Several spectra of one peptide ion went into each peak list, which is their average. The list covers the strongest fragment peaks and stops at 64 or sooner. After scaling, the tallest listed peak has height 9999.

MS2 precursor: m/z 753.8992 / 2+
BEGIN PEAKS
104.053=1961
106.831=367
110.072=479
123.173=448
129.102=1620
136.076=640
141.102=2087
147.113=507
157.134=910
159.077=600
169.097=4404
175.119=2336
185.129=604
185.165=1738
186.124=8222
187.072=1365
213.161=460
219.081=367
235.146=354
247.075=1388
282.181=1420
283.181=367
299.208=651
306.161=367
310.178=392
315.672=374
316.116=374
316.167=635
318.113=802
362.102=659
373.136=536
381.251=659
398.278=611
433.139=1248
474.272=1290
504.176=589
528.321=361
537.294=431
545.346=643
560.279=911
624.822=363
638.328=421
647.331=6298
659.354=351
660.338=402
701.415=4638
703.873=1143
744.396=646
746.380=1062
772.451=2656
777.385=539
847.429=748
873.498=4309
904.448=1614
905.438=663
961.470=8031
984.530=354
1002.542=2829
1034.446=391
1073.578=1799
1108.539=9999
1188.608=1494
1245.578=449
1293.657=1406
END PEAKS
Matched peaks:
- 175.119: y1
- 560.279: y5
- 659.354: y6
- 746.380: y7
- 847.429: y8
- 904.448: y9
- 961.470: y10
- 1108.539: y11
- 213.161: b2
- 381.251: b3-H2O
- 528.321: b4-H2O
- 744.396: b7-NH3
- 185.165: a2
- 905.438: y9 isotope
Putative IDs:
1. VLK[+58.0055]FGGTSVANAER 99%
Monoisotopic mass: 1505.7838 Da
Explained intensity: 31%
Bonds covered: 9 of 13
From protein: Bifunctional aspartokinase/homoserine dehydrogenase 1 (thrA, P00561)
Protein positions: 3-16
Species: Escherichia coli
Order not fixed by the main ion series: V1-L2, A10-E13

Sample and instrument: Sample origin: Escherichia coli. Fragmentation was done with HCD.